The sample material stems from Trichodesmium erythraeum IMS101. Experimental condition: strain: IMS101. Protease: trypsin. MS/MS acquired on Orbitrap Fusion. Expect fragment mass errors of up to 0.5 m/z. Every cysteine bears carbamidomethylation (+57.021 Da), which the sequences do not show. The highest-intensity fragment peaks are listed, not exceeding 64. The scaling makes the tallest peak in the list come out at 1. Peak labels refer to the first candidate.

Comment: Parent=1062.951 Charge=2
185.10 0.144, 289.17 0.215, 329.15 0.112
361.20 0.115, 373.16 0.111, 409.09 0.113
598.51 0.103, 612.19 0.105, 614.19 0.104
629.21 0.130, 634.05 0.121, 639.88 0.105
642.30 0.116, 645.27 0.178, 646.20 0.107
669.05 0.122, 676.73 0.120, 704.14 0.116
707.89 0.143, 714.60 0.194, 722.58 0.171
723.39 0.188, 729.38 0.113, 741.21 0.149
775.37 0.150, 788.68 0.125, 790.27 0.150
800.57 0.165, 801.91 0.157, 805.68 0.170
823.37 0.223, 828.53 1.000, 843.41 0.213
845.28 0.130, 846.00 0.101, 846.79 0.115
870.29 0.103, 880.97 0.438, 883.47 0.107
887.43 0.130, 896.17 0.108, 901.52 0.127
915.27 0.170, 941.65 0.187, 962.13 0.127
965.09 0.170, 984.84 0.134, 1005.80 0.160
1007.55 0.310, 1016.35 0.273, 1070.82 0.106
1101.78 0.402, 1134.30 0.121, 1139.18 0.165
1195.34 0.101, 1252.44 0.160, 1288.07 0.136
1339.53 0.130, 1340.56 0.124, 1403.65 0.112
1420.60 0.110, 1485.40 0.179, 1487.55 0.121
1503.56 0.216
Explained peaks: 289.17: y2, 775.37: y7, 845.28: a7, 1252.44: y11, 1339.53: y12, 1340.56: y12 isotope
Best match: DVM(ox)NFYSNDFTNSDGLNR
Conf.: fairly confident, 90%
Also possible: none
Modified residues: oxidation on M3 | Chemical formula: C89H129N25O34S | Matched intensity: 9% | Backbone bonds with an ion: 4 of 17 | From protein: Nuclear transport factor 2 family protein (Tery_0206, Q119X9) | Taxon: Trichodesmium erythraeum